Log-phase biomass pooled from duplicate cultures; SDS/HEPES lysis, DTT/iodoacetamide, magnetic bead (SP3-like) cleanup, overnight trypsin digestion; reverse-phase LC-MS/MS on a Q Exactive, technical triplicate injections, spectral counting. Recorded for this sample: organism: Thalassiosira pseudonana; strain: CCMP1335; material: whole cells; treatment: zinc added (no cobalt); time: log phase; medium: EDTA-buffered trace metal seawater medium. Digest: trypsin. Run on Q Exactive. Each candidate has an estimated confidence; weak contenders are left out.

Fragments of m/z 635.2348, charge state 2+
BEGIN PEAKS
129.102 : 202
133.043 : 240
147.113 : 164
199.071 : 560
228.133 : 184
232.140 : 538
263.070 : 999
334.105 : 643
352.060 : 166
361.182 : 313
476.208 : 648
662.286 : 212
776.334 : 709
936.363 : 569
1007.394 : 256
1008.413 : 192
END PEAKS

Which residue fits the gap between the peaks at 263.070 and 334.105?
Peak-to-peak difference 71.035; matches alanine (A), residue mass 71.037.

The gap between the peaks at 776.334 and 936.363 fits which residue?
Gap 160.029: cysteine (C) with carbamidomethylation, residue mass 160.031.

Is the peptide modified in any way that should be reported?
Yes. Modification list: oxidation on M1 and carbamidomethylation on C4.

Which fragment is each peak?
ion	m/z
y2 +GR	232.140
y3 +E	361.182
y4 +D	476.208
y5 +W	662.286
y6 +N	776.334
y7 +C(cam)	936.363
y8 +A	1007.394
b2 +M(ox)D	263.070
b3 +A	334.105
b2-CH4SO	199.071
imm C(cam)	133.043

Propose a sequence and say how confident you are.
{"M(ox)DAC(cam)NWDEGR": "99%"}

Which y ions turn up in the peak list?
y2, y3, y4, y5, y6, y7 and y8.